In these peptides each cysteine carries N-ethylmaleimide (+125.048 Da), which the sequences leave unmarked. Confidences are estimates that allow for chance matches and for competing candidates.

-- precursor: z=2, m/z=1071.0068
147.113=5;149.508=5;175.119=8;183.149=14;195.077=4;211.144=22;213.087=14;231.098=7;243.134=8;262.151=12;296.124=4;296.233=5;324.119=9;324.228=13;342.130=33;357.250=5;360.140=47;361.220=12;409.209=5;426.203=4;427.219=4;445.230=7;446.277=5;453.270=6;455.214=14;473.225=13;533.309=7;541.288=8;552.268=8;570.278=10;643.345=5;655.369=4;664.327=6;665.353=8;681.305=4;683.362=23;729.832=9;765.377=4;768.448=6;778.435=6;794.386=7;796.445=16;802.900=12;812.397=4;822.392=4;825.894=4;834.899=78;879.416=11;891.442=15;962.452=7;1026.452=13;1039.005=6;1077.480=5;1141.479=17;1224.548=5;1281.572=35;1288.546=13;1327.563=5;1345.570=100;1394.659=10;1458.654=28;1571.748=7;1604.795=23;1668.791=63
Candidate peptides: {"ETELPLIGFDM[Oxidation]GGTSTDVSR": "confident"}
Mods: oxidation on M11
Molecular formula: C90H145N23O35S
Intensity explained: 90%
Ion assignments: 175.119 y1 | 183.149 int(LP-CO) | 211.144 int(LP) | 213.087 b2-H2O | 231.098 b2 | 243.134 int(EL) | 262.151 y2 | 324.228 int(LPL) | 342.130 b3-H2O | 360.140 b3 | 361.220 y3 | 445.230 a4 | 453.270 int(ELPL) | 455.214 b4-H2O | 473.225 b4 | 552.268 b5-H2O | 570.278 b5 | 643.345 int(PLIGFD) | 655.369 a6 | 664.327 y6 | 665.353 b6-H2O | 683.362 b6 | 729.832 y14^2+ | 765.377 y7 | 768.448 a7 | 778.435 b7-H2O | 796.445 b7 | 802.900 y16-CH4SO^2+ | 822.392 y8 | 825.894 y16-H2O^2+ | 834.899 y16^2+ | 879.416 y9 | 891.442 y17^2+ | 962.452 y10-CH4SO | 1026.452 y10 | 1039.005 parent-CH4SO^2+ | 1077.480 y11-CH4SO | 1141.479 y11 | 1224.548 y12-CH4SO | 1281.572 y13-CH4SO | 1288.546 y12 | 1327.563 y13-H2O | 1345.570 y13 | 1394.659 y14-CH4SO | 1458.654 y14 | 1571.748 y15 | 1604.795 y16-CH4SO | 1668.791 y16

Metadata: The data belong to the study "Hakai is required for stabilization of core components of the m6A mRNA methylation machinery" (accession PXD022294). Taxon: Drosophila melanogaster. Sample details: strain: S2R+; material: cells; genotype: control knockdown (lacZ dsRNA). Peptides were produced with trypsin as the protease. Recorded with HCD fragmentation (instrument: Q Exactive Plus).